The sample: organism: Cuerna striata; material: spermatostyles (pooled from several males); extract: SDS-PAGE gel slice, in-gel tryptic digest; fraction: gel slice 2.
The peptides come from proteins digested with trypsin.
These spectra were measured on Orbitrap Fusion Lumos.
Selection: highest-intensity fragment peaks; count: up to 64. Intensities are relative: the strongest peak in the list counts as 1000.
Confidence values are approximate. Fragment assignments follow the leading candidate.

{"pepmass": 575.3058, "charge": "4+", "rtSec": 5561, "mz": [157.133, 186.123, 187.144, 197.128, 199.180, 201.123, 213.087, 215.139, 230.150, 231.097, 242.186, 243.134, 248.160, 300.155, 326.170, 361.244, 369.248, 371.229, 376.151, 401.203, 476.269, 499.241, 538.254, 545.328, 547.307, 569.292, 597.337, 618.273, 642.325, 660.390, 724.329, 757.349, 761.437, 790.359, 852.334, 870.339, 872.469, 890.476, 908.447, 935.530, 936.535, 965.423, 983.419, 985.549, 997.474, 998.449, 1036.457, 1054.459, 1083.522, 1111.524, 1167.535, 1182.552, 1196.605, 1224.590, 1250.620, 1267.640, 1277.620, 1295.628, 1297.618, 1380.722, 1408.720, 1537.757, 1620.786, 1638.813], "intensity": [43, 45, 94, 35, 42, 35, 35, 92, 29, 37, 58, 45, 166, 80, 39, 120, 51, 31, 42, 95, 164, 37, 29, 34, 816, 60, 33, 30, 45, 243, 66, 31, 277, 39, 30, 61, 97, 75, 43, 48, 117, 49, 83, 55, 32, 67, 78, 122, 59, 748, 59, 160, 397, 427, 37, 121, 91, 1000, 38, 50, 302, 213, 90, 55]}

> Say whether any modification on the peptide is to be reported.
No, none to report.

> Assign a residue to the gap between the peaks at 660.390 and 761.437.
The two peaks differ by 101.047; this matches threonine (T), residue mass 101.048.

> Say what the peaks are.
248.160 [y2 +TK]; 361.244 [y3 +I]; 476.269 [y4 +D]; 547.307 [y5 +A]; 660.390 [y6 +I]; 761.437 [y7 +T]; 890.476 [y8 +E]; 242.186 [b2 +LK]; 371.229 [b3 +E]; 997.474 [b8]; 499.241 [b8++]; 1111.524 [b9 +N]; 1224.590 [b10 +I]; 1295.628 [b11 +A]; 1408.720 [b12 +L]; 1537.757 [b13 +E]; 1638.813 [b14 +T]; 230.150 [y2-H2O]; 872.469 [y8-H2O]; 985.549 [y9-H2O]; 1277.620 [b11-H2O]; 1620.786 [b14-H2O]; 1083.522 [a9]; 1196.605 [a10]; 1267.640 [a11]; 1380.722 [a12]; 187.144 [internal-TI-CO]; 197.128 [internal-TI-H2O]; 213.087 [internal-ET-H2O]; 215.139 [internal-TI]; 231.097 [internal-ET]; 243.134 [internal-LE]; 300.155 [internal-IAD]; 401.203 [internal-TIAD]

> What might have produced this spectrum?
LKETEQMHNIALETIADITK
Confidence: near certain
Other contenders: none in contention

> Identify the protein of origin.
Uncharacterized protein (g.25278, A0A1B6GQI8, Cuerna arida), residues 555 to 574 (not unique: other genes encoding it, 2).